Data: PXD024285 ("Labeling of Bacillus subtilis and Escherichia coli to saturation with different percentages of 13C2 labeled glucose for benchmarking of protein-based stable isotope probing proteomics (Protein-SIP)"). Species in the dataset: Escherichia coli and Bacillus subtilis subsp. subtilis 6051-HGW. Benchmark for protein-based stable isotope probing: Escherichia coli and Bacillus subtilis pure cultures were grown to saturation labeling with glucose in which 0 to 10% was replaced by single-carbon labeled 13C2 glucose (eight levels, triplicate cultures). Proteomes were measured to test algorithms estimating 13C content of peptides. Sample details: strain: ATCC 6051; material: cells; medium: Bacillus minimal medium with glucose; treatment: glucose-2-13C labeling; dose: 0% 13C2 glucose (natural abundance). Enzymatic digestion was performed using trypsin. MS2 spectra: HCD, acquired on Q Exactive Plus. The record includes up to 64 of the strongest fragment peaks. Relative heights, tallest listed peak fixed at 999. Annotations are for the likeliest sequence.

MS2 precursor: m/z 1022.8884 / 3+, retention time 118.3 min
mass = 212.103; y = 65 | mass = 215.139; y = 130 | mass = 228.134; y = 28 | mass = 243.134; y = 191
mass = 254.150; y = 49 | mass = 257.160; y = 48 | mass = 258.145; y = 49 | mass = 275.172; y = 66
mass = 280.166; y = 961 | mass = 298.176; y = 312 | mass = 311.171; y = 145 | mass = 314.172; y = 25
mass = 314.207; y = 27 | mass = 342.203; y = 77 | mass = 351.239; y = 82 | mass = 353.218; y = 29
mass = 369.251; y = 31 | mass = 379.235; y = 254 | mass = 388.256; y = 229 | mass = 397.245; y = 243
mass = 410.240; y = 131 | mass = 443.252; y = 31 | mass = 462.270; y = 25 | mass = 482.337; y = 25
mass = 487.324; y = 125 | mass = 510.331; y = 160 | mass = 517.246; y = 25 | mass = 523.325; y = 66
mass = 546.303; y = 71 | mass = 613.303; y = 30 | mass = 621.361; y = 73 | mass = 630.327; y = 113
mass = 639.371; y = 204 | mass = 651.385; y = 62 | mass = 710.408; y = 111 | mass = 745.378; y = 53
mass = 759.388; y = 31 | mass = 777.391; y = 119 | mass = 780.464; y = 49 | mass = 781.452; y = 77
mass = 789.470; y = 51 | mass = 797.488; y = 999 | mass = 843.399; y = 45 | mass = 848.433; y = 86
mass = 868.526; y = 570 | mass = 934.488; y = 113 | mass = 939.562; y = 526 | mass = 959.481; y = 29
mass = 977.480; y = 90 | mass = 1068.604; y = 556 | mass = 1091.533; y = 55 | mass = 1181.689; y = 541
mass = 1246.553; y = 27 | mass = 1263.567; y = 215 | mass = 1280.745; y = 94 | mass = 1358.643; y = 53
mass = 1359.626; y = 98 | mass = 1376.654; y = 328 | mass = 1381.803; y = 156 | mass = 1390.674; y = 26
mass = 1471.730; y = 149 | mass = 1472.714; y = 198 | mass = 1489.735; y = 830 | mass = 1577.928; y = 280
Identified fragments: 212.103 = int(PN), 215.139 = int(IE-CO), 228.134 = int(QV), 243.134 = int(IE), 257.160 = y2-H2O, 258.145 = y2-NH3, 275.172 = y2, 280.166 = int(PVT-H2O), 298.176 = int(PVT), 311.171 = int(PNV), 314.172 = int(IEA), 314.207 = int(TVI), 342.203 = int(DLI), 388.256 = y3, 397.245 = int(PVTV), 410.240 = int(PNVV), 443.252 = int(TVIE), 487.324 = y4, 510.331 = int(PVTVI), 523.325 = int(PNVVL), 613.303 = b6-NH3, 630.327 = b6, 639.371 = int(PVTVIE), 651.385 = int(PNVVLQ), 759.388 = b7-H2O, 777.391 = b7, 780.464 = y7-NH3, 789.470 = y15^2, 797.488 = y7, 848.433 = b8, 868.526 = y8, 939.562 = y9, 977.480 = b9, 1068.604 = y10, 1181.689 = y11, 1263.567 = b12, 1358.643 = b13-H2O, 1359.626 = b13-NH3, 1376.654 = b13, 1381.803 = y13, 1471.730 = b14-H2O, 1472.714 = b14-NH3, 1489.735 = b14, 1577.928 = y15
Possible peptides: {"IGMTQVFAENGDLIPVTVIEAAPNVVLQK": "98%"}
Mods: none; Formula: C138H228N34O42S; Calculated monoisotopic mass: 3065.6471 Da; Precursor mass error: -1.2 ppm; Matched intensity: 88%; Backbone bonds with an ion: 16 of 28; From protein: Large ribosomal subunit protein uL3 (rplC, P42920); Residues the ladder does not order: I1-V6, N10-D12, P15-V16, T17-V18, P23-V25, Q28-K29